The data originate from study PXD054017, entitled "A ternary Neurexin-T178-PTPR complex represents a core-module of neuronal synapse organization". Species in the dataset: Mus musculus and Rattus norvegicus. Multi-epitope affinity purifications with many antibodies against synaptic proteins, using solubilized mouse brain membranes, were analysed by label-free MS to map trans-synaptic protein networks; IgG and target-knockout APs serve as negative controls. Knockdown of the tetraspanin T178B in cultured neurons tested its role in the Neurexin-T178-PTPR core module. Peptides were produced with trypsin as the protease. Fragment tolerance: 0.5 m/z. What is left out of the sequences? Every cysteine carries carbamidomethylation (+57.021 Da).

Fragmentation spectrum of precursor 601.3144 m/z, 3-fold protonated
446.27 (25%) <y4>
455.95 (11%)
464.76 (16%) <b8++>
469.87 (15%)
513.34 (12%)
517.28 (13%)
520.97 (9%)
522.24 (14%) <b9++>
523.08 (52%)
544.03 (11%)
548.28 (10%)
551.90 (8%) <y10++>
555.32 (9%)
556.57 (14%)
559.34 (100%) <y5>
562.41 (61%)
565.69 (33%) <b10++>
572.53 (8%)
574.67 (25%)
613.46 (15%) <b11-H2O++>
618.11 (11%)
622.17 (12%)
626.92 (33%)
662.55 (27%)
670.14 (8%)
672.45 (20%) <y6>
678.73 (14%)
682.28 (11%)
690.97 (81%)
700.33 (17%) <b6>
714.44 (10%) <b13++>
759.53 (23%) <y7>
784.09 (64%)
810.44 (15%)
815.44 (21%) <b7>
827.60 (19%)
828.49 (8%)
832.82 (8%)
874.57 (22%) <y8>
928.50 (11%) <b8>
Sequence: DNNRSLDLDSIIAEVK, probability 99%
Mods: none; Calculated mass: 1800.9218 Da; Error: -0.2 ppm; Explained intensity: 37%; Cleavages seen: 8 of 15; Order not fixed by the main ion series: D1-L6, E14-K16